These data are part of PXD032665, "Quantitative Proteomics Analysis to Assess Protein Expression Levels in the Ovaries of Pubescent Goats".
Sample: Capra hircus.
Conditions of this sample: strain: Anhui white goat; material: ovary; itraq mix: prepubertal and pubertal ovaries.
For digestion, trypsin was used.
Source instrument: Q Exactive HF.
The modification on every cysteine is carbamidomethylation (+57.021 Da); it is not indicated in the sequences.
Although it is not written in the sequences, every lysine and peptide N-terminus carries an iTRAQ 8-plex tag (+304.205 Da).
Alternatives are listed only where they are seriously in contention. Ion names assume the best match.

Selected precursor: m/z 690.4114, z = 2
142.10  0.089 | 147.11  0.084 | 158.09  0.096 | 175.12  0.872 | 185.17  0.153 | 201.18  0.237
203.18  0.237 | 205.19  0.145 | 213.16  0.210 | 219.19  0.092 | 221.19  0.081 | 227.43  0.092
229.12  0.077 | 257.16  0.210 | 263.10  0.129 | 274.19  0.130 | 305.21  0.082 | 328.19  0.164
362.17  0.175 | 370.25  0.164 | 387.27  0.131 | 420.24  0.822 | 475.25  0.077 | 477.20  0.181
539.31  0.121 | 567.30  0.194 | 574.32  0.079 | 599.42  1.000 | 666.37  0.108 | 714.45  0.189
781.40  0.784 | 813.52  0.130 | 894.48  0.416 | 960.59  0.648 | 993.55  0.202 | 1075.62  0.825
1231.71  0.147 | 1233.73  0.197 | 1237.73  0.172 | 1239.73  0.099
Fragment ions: y1 175.12 | y2 274.19 | y3 387.27 | y5 599.42 | y6 714.45 | y7 813.52 | y8 960.59 | b1 420.24 | b2 567.30 | b3 666.37 | b4 781.40 | b5 894.48 | b6 993.55 | y1-NH3 158.09 | y2-NH3 257.16 | y3-NH3 370.25 | a2 539.31 | internal LV-CO 185.17 | internal LV 213.16 | internal DL 229.12 | internal VDL 328.19 | internal FVD 362.17 | internal FVDL 475.25
Interpretation: DFVDLVLVR (high, 99%)
PTMs: only the fixed ones | Monoisotopic mass: 1378.8127 Da | Error: -3.2 ppm | Intensity explained: 70% | Backbone bonds with an ion: 8 of 8 | From protein: StAR related lipid transfer domain containing 5 (STARD5, A0A8C2RQV5) | Measured neutral mass: 1378.808 Da